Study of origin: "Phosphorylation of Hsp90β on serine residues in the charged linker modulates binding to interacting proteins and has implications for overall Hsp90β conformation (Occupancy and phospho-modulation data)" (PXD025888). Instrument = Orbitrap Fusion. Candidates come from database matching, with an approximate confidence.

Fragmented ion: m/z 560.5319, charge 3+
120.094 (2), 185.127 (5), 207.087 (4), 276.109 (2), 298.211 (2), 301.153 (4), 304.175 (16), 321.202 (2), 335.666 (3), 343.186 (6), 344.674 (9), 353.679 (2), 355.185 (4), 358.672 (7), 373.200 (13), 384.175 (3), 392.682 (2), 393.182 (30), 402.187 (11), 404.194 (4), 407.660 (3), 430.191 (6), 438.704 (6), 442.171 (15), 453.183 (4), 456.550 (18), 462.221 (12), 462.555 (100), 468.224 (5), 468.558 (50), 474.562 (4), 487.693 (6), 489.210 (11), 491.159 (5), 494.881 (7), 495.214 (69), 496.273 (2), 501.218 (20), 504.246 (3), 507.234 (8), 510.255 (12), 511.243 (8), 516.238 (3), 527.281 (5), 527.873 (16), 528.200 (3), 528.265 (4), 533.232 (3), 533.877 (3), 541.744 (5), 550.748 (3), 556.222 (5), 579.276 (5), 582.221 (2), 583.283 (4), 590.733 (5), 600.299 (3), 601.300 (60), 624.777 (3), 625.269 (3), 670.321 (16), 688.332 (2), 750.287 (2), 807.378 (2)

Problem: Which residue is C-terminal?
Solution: Arginine, symbol R.

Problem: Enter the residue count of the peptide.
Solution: Residue count: 12.

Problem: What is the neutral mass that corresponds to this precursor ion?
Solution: 1678.574 Da, calculated as (m/z − 1.00728) × 3.

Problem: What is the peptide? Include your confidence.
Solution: R(+10)HS(ph)HS(ph)HS(ph)PMSTR(+10)
Chance of being right: 99%

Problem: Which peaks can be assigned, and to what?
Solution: 185.127: y1 | 301.153: y5²⁺ | 304.175: b2 | 335.666: y6-H3PO4²⁺ | 404.194: y7-H3PO4²⁺ | 407.660: b6-H3PO4²⁺ | 453.183: y7²⁺ | 487.693: y8-H3PO4²⁺ | 491.159: b7-H3PO4²⁺ | 504.246: y4 | 510.255: b4-H3PO4 | 527.873: precursor-H3PO4³⁺ | 528.200: precursor-H3PO4³⁺ isotope | 556.222: y9-H3PO4²⁺ | 583.283: y5-H2O | 601.300: y5 | 670.321: y6-H3PO4 | 750.287: y6-H2O | 807.378: y7-H3PO4

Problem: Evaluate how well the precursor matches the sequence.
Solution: The mass error is -0.1 ppm, as the calculated m/z is 560.5320.

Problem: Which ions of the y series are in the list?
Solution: y1, y4, y5 and y7.

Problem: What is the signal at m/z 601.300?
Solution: At m/z 601.300 the ion is y5, which denotes the last 5 residues (PMSTR), charge 1+.